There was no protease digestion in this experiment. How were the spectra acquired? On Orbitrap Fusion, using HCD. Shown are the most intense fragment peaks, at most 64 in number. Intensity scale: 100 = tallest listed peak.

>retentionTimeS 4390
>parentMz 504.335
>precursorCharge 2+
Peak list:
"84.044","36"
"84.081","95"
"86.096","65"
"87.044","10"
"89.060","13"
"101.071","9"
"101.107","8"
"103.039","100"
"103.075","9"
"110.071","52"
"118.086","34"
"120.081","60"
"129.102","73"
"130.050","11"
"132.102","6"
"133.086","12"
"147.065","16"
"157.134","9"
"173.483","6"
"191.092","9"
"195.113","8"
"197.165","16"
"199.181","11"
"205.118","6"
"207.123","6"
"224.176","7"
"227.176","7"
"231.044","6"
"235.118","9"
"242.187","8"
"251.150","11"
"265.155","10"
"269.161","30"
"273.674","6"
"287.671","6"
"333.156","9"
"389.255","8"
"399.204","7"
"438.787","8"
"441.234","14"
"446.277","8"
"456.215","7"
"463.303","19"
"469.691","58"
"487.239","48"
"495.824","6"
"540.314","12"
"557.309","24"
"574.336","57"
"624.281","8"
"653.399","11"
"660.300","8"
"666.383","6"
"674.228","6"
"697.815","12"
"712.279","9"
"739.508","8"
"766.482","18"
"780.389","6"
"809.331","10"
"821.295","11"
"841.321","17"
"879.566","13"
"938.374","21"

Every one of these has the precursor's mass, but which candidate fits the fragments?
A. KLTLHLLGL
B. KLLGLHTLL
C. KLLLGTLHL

C, i.e. KLLLGTLHL. b and y ions matched in the spectrum: 5 for A, 6 for B and 9 for C.

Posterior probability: 98%
Explained peaks: {"Imm-K-NH3": 84.081, "Imm-L/I": 86.096, "a_1": 101.107, "Imm-H": 110.071, "y_1": 132.102, "b_2-H2O": 224.176, "b_2": 242.187, "y_2-H2O": 251.150, "y_2": 269.161, "b_8++": 438.787, "p-NH3++": 495.824, "y_5": 540.314, "y_6": 653.399, "b_7": 739.508, "y_7": 766.482, "y_8": 879.566}